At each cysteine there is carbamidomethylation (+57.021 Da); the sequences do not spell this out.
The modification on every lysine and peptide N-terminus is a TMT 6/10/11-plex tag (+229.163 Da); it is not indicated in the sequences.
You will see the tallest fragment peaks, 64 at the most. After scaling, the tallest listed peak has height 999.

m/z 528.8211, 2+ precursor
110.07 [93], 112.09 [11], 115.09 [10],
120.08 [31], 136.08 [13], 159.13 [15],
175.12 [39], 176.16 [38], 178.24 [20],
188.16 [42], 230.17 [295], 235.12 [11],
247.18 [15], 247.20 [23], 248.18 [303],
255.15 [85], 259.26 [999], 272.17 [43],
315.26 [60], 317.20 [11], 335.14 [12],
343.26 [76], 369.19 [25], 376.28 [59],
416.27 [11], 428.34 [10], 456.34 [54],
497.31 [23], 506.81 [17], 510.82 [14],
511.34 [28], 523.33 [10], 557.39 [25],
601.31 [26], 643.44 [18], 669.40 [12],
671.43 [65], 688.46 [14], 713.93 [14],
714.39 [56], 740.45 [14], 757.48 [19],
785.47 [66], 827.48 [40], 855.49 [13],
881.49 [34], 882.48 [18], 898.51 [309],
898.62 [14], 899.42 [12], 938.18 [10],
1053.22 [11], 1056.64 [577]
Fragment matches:
175.12,y1 +R
272.17,y2 +P
601.31,y5 +TNN
714.39,y6 +L
343.26,b1 +L
456.34,b2 +L
557.39,b3 +T
671.43,b4 +N
785.47,b5 +N
255.15,y2-NH3
369.19,y3-NH3
315.26,a1
428.34,a2
643.44,a4
757.48,a5
1056.64,precursor
112.09,immonium R-NH3
230.17,intact tag
Top hit: LLTNNPR
How sure: confident, 99%
Modifications: only the fixed ones
Calculated mass: 1055.6290 Da
Cleavages seen: 6 of 6
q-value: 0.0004
From protein: Riboflavin biosynthesis protein RibBA (ribBA, P17620)
Position in protein: 349-355
Organism: Bacillus subtilis
Measured neutral mass: 1055.628 Da

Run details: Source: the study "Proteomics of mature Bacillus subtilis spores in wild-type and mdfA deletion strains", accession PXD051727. Sampled organism(s): Bacillus subtilis PY79. Recorded for this sample: strain: PY79; material: mature spores; extract: high pH reversed-phase peptide fraction; fraction: 7. Proteins were subjected to digestion with trypsin. Which instrument? Orbitrap Fusion.